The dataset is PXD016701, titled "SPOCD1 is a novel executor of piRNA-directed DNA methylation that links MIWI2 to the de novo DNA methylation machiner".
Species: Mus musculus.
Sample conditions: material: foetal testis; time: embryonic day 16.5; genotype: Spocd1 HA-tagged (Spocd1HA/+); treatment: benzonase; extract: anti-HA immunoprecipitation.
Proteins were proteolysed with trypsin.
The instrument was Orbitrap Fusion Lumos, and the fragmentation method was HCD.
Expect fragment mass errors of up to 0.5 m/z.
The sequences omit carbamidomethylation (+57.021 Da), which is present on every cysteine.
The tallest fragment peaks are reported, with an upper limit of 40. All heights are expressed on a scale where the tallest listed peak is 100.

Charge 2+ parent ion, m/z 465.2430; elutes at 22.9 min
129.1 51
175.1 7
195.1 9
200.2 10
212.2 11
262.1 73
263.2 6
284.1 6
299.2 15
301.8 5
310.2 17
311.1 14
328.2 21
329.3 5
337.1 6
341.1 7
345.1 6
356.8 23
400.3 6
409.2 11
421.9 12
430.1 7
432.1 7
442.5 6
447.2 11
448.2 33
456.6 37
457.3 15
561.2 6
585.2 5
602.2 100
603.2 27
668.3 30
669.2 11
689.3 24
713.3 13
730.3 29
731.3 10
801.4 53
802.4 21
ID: KAQPQDSR
Estimated probability: 0.99
Chemical formula: C37H64N14O14
Theoretical neutral mass: 928.4726 Da
Matched intensity: 64%
Bond coverage: 5 of 7
Source protein: Splicing factor 3B subunit 2 (Sf3b2, Q3UJB0)
Protein positions: 860-867
Species: Mus musculus
Observed mass: 928.471 Da
Peak identities:
129.1 51 unknown
175.1 7 y1
195.1 9 unknown
200.2 10 b2
212.2 11 unknown
262.1 73 y2
263.2 6 unknown
284.1 6 unknown
299.2 15 unknown
301.8 5 y5(2+)
310.2 17 b3-H2O
311.1 14 unknown
328.2 21 b3
329.3 5 unknown
337.1 6 unknown
341.1 7 unknown
345.1 6 unknown
356.8 23 y6-H2O(2+)
400.3 6 unknown
409.2 11 unknown
421.9 12 unknown
430.1 7 unknown
432.1 7 unknown
442.5 6 unknown
447.2 11 unknown
448.2 33 unknown
456.6 37 parent-H2O(2+)
457.3 15 unknown
561.2 6 unknown
585.2 5 y5-NH3
602.2 100 y5
603.2 27 y5 iso1
668.3 30 b6
669.2 11 b6 iso1
689.3 24 unknown
713.3 13 y6-NH3
730.3 29 y6
731.3 10 y6 iso1
801.4 53 y7
802.4 21 y7 iso1